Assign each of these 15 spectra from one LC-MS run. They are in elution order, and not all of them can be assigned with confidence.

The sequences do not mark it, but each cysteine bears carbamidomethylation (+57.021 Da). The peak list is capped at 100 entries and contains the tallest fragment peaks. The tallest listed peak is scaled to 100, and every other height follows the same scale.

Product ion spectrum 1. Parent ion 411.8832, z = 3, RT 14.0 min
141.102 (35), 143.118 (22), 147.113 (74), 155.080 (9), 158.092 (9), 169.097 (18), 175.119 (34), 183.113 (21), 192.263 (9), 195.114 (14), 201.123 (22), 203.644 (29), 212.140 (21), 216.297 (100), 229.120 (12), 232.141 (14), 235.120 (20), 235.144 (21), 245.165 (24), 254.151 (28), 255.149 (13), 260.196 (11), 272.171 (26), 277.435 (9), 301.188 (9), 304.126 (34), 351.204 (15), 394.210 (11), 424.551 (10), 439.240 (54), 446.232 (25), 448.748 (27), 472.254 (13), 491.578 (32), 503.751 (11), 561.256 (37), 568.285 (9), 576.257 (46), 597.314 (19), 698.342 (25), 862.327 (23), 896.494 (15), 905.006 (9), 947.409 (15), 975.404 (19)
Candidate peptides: {"RPGAGPPEAEPR": 0.90}
Peak labels:
- 158.092: y1-NH3
- 175.119: y1
- 255.149: y2-NH3
- 272.171: y2
- 439.240: b5
- 472.254: y4
- 698.342: y6

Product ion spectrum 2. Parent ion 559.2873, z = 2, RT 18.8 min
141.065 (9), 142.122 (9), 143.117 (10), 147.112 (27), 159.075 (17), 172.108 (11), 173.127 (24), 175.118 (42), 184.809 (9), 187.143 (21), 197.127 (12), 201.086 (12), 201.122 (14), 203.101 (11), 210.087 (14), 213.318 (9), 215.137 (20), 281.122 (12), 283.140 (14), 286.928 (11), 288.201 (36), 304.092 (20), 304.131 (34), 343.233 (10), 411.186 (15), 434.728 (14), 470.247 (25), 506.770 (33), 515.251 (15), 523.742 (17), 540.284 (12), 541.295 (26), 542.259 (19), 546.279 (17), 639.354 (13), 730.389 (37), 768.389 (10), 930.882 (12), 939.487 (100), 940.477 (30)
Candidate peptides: unassigned

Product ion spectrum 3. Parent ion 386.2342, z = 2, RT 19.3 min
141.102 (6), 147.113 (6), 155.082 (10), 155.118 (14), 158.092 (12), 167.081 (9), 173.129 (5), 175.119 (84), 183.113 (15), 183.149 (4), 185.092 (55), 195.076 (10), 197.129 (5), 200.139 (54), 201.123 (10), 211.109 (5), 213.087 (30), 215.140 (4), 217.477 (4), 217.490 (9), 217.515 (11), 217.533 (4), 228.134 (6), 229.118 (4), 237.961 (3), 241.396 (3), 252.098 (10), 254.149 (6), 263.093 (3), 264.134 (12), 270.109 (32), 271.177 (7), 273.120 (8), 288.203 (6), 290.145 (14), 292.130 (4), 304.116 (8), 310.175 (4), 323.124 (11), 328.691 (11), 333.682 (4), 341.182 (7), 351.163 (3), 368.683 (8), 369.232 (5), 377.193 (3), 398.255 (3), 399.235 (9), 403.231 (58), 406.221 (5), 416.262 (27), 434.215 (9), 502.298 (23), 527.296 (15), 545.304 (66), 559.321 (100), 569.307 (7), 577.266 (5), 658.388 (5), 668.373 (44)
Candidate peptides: not identified

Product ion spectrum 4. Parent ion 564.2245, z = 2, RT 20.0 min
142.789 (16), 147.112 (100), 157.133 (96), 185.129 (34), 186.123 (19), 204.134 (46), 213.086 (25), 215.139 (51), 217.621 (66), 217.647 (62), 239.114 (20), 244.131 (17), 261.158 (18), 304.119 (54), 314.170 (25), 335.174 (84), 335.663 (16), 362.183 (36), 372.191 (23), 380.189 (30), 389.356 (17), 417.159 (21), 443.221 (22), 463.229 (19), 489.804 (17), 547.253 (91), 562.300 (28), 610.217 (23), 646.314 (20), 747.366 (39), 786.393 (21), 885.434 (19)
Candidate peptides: no confident match

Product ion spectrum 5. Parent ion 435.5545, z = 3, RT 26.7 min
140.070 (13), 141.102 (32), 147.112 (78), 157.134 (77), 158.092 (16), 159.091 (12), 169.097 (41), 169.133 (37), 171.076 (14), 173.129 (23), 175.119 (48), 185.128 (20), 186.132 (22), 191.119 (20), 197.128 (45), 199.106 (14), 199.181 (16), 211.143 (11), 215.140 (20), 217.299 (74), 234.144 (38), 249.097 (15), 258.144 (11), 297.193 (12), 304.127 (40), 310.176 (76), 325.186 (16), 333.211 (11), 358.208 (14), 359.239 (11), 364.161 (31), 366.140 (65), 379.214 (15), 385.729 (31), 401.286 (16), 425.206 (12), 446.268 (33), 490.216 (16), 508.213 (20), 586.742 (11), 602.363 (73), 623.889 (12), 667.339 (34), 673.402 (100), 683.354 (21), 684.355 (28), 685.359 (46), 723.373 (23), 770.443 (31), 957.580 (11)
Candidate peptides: no reliable match

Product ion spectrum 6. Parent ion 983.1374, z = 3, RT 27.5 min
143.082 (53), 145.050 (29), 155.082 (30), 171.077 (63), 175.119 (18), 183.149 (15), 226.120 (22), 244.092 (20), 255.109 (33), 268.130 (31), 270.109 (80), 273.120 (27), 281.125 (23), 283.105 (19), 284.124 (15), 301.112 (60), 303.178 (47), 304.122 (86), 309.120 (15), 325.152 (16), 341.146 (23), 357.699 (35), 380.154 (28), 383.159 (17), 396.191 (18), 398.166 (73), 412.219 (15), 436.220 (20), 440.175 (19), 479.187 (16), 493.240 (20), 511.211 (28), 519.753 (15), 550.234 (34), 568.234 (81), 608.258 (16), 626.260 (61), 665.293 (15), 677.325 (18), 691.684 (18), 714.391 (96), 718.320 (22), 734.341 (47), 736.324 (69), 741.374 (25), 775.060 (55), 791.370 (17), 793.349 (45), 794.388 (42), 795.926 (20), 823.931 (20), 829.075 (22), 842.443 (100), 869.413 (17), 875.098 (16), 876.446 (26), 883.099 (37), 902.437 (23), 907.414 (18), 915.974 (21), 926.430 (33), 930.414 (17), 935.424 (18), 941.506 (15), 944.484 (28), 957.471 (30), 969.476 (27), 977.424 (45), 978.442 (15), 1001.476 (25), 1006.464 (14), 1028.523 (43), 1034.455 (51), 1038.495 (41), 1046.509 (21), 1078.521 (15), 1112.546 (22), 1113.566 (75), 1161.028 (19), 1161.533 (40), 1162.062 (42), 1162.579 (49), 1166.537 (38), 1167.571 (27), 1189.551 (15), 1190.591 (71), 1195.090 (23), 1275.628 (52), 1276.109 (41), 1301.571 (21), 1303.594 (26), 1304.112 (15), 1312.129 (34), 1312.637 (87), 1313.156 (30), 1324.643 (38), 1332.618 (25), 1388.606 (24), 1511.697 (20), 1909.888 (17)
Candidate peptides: not identified

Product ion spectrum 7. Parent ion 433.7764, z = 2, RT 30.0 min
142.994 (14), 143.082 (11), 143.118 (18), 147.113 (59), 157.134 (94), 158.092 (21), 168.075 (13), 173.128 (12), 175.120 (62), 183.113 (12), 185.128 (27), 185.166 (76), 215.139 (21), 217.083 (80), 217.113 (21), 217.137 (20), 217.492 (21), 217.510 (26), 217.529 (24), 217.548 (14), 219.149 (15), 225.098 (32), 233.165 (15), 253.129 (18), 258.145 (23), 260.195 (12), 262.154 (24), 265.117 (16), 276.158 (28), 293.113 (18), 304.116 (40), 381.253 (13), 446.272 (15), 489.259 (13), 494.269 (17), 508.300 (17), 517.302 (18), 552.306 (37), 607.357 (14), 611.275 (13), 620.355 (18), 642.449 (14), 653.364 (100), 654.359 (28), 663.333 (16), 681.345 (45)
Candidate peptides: {"SHGLVILK": 0.45, "another sequence or form": 0.55}
Peak labels:
- 147.113: y1
- 225.098: b2
- 260.195: y2
- 494.269: b5
- 607.357: b6
- 642.449: y6

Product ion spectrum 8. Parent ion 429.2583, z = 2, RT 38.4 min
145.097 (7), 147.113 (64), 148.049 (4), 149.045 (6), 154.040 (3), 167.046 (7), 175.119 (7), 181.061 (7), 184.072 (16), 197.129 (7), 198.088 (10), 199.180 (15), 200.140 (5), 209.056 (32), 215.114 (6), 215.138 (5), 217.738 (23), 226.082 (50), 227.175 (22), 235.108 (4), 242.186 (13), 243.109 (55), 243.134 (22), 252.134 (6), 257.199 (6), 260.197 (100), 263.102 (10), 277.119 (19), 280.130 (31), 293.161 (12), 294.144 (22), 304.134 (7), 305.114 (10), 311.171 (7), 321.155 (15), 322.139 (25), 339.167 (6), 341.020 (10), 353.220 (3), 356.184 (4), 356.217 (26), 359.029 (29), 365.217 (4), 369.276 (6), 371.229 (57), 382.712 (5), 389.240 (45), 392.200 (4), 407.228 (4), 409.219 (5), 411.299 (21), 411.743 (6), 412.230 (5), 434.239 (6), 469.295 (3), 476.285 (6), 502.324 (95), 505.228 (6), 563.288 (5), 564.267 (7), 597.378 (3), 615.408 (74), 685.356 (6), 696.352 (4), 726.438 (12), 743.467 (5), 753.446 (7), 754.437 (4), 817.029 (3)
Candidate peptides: {"NQLIELK": 0.95}
Peak labels:
- 147.113: y1
- 199.180: internal-LI-CO
- 215.114: a2
- 215.138: internal-IE-CO
- 226.082: b2-NH3
- 227.175: internal-LI
- 242.186: y2-H2O
- 243.109: b2
- 243.134: internal-IE
- 260.197: y2
- 339.167: b3-NH3
- 356.217: internal-LIE
- 371.229: y3-H2O
- 389.240: y3
- 502.324: y4
- 615.408: y5
- 726.438: y6-NH3
- 743.467: y6

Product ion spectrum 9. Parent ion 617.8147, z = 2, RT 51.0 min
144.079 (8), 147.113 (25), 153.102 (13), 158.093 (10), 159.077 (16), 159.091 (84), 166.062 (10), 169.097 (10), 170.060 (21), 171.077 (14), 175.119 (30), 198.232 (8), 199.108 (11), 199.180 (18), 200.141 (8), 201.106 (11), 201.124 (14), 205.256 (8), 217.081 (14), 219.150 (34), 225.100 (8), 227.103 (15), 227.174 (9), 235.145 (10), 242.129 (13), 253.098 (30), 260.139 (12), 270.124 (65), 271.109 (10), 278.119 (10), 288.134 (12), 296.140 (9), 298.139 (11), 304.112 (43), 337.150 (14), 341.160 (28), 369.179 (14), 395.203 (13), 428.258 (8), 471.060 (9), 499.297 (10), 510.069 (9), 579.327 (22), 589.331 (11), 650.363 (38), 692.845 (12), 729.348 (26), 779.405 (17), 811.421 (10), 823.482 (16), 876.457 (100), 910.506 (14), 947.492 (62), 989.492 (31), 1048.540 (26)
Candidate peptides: {"WTAPEAALYGR": 0.98}
Peak labels:
- 158.093: y1-NH3
- 159.091: W immonium
- 169.097: internal-AP
- 175.119: y1
- 199.108: internal-PE-CO
- 227.103: internal-PE
- 260.139: a2
- 270.124: b2-H2O
- 288.134: b2
- 298.139: internal-APE
- 341.160: b3-H2O
- 369.179: internal-APEA
- 395.203: y3
- 579.327: y5
- 650.363: y6
- 779.405: y7
- 876.457: y8
- 947.492: y9
- 1048.540: y10

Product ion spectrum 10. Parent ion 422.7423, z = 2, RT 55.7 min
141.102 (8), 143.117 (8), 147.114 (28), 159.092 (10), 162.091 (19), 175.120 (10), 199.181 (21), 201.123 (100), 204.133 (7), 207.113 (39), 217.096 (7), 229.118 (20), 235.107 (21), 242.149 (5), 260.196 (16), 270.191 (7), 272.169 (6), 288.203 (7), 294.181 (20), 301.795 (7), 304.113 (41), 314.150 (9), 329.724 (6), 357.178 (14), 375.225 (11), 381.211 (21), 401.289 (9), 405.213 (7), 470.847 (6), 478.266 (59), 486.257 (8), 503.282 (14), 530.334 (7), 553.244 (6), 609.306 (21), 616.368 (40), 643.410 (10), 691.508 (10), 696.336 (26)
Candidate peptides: {"DLLQDLK": 0.85, "another sequence or form": 0.15}
Peak labels:
- 147.114: y1
- 201.123: a2
- 229.118: b2
- 260.196: y2
- 357.178: internal-LQD
- 375.225: y3
- 486.257: y4-NH3
- 503.282: y4
- 616.368: y5

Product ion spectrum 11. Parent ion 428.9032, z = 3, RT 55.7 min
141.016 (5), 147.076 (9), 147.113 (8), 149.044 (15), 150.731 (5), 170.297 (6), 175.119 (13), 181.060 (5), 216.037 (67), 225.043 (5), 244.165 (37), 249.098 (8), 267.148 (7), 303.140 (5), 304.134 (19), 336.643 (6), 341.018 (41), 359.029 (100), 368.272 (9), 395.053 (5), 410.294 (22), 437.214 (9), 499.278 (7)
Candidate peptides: {"LNGTITTPGWPK": 0.55, "another sequence or form": 0.45}
Peak labels:
- 147.113: y1
- 244.165: y2
- 267.148: b3-H2O
- 499.278: b5

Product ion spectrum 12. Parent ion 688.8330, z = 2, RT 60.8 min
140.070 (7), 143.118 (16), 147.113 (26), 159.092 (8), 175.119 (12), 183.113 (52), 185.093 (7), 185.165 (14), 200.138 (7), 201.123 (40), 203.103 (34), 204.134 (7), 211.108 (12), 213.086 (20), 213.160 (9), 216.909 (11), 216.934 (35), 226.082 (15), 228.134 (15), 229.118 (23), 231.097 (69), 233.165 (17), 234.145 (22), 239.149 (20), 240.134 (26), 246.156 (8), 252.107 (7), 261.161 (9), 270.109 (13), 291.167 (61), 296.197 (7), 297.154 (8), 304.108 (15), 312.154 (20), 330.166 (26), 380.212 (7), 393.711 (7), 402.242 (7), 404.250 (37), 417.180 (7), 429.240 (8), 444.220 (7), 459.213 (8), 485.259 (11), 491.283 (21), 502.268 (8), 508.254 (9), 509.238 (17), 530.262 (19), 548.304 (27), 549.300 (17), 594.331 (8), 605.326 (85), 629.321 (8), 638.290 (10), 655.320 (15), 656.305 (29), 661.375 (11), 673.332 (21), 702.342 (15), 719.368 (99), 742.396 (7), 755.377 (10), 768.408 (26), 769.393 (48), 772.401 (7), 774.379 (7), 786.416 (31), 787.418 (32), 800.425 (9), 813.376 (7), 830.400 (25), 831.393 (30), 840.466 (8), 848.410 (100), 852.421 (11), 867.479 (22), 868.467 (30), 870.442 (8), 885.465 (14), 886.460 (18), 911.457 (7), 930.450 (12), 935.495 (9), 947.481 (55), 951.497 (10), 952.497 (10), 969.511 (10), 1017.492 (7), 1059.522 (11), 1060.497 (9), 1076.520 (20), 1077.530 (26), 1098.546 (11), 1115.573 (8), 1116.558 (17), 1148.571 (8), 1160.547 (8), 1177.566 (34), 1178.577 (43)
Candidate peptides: no confident match

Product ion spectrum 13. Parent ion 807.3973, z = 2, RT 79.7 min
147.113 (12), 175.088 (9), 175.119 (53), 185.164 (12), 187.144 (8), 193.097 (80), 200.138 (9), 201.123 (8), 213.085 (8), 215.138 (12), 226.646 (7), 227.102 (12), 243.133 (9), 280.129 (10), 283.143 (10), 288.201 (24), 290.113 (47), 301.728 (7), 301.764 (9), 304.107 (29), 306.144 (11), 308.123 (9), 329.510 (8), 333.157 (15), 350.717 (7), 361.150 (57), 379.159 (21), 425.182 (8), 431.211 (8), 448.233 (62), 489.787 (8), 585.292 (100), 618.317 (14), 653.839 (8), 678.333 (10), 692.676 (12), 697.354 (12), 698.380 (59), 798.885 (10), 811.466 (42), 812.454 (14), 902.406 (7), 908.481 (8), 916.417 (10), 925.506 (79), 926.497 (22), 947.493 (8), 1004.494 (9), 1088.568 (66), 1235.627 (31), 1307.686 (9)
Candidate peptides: none found

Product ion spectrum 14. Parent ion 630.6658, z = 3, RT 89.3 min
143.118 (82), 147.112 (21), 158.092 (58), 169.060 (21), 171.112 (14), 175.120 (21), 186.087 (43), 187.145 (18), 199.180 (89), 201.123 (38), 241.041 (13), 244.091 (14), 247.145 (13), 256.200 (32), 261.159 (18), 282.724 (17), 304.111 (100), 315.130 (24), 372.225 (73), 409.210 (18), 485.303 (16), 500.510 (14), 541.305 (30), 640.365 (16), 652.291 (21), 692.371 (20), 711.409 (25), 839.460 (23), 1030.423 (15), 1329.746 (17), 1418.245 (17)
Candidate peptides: {"NAEFVVDLYQAVGLSHK": 0.90}
Peak labels:
- 147.112: y1
- 158.092: a2
- 169.060: b2-NH3
- 186.087: b2
- 315.130: b3
- 541.305: y5
- 640.365: y6
- 711.409: y7
- 839.460: y8

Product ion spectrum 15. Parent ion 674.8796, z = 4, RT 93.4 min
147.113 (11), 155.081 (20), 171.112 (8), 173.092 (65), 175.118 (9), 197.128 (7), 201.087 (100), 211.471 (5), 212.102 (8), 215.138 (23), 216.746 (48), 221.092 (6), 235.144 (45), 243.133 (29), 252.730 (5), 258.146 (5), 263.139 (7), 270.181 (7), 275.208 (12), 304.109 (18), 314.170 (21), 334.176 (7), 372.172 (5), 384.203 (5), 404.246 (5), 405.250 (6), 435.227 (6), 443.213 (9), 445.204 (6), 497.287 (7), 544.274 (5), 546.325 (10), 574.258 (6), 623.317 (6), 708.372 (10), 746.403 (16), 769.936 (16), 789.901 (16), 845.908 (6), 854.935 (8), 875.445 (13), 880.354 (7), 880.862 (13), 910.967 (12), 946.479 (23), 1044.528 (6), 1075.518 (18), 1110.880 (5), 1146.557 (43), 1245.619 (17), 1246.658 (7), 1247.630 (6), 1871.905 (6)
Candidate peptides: no reliable match
Some peaks fit a peptide that may have been co-isolated: AELEYGLVAEAEAEAAEKK/3 at m/z 674.34, with y1 147.113, b2 201.087, y2 275.208, b3 314.170, b4 443.213, y5 546.325, y7 746.403, b8 875.445, y9 946.479, y11 1146.557

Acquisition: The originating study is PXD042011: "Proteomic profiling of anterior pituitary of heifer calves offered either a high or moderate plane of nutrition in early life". Sampled organism(s): Bos taurus. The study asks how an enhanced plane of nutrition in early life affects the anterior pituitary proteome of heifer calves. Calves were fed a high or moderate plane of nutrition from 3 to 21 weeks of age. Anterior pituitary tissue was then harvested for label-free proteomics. The protease here was trypsin. Measured on Q Exactive HF (HCD).